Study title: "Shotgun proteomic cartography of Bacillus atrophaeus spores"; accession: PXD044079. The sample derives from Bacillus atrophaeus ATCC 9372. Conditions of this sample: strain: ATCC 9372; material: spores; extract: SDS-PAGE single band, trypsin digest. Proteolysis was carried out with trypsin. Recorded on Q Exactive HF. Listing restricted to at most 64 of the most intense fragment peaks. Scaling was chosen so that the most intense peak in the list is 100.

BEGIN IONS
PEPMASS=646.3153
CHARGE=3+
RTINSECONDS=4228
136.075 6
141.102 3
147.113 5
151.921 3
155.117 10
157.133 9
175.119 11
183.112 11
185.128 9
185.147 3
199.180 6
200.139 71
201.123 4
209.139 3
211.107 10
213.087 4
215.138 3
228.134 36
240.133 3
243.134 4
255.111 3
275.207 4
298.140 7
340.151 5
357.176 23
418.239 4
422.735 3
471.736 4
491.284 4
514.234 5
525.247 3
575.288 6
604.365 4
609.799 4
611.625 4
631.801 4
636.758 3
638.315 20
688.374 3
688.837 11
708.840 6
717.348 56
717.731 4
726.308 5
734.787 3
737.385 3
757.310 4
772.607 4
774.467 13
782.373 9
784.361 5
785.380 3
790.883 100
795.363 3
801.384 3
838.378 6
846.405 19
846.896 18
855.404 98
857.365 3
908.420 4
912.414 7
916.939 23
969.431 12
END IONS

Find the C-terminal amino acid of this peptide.
Arginine, R.

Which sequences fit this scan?
NLEFGTGGMRGEIGAGTNR
P(correct): 99%

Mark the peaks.
ion	m/z
y16^2+	790.883
y17^2+	855.404
a2	200.139
y15^2+	717.348
b2	228.134
b3	357.176
y13^2+	638.315
y17-H2O^2+	846.405
y17-NH3^2+	846.896
y1	175.119
y14^2+	688.837
b2-NH3	211.107
y16-NH3^2+	782.373
y6	575.288
y15-NH3^2+	708.840
b3-NH3	340.151
y12^2+	609.799
internal LE	243.134
internal LE-CO	215.138
y7	688.374

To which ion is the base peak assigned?
The peak at m/z 790.883 is assigned to y16^2+, which represents the last 16 residues (FGTGGMRGEIGAGTNR), charge 2+.